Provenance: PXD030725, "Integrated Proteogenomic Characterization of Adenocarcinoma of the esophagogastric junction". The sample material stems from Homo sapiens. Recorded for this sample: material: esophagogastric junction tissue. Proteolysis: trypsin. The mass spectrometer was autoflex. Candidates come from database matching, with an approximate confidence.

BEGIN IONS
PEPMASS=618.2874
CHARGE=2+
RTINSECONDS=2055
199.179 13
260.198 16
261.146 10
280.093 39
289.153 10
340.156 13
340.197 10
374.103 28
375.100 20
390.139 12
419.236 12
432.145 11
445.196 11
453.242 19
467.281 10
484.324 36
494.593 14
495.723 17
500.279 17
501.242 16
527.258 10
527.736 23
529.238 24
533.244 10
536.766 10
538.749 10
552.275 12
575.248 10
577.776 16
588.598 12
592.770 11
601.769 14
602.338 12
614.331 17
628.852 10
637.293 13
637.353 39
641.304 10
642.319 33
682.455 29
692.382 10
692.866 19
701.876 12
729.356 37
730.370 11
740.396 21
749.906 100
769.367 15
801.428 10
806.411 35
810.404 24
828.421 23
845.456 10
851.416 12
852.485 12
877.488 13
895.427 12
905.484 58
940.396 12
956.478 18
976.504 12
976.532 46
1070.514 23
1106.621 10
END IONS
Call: LDYHISVQNM[+15.9949]
Reliability: 99%
Could also be: nothing close
Elemental formula: C53H82N14O18S; Monoisotopic mass: 1234.5652 Da; Error: -4.0 ppm; Share of listed intensity explained: 23%; Protein match: ATP synthase peripheral stalk subunit b, mitochondrial (ATP5PB, P24539); Taxon: Homo sapiens; Measured neutral mass: 1234.560 Da; Specificity: one end was not made by the enzyme; Residues the ladder does not order: L1-H4
Fragment ions: 280.093: y2; 529.238: b4; 642.319: b5; 729.356: b6; 828.421: b7; 956.478: b8; 1070.514: b9; 390.139: y3-18; 495.723: y8-17^2; 810.404: b7-18; 527.258: b9-17^2; 501.242: a4